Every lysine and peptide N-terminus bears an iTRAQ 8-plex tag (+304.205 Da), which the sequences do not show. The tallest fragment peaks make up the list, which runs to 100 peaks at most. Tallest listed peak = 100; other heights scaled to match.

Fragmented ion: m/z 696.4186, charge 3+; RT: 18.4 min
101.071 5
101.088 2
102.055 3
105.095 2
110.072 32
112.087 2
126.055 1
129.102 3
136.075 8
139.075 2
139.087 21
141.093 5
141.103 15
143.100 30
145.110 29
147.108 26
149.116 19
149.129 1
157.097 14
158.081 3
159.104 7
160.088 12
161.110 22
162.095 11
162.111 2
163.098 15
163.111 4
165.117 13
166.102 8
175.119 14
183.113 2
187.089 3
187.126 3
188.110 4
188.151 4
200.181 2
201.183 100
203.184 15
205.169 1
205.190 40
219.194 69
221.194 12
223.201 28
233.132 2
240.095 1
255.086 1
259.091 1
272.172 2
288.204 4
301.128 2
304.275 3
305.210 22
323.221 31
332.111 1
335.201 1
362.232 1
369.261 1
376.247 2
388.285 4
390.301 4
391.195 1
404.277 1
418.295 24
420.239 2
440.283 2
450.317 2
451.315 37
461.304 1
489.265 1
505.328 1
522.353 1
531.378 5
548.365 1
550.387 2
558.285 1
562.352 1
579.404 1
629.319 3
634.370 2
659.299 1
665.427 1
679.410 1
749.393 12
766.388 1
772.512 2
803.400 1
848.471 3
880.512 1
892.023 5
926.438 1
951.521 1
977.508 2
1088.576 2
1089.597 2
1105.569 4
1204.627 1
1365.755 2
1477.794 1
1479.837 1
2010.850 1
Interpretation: LSEDVEQVKK [90%]
Modified residues: only the fixed ones | Formula: C71[13C]21H159N22[15N]3O28 | Calculated monoisotopic mass: 2086.2402 Da | Precursor error: -3.0 ppm | Matched intensity: 14% | Bond coverage: 9 of 9 | Organism: Acanthochromis polyacanthus | Observed mass: 2086.234 Da
Ions assigned: 101.071 is imm. Q, 102.055 is imm. E, 305.210 is tag ion, 390.301 is a1, 418.295 is b1, 451.315 is y1, 505.328 is b2, 634.370 is b3, 749.393 is b4, 848.471 is b5, 977.508 is b6, 1105.569 is b7, 1204.627 is b8

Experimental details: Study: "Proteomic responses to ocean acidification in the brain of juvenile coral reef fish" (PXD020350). The biological material was derived from Acanthochromis polyacanthus. The proteins had been digested by trypsin. Acquisition was done on Q Exactive HF.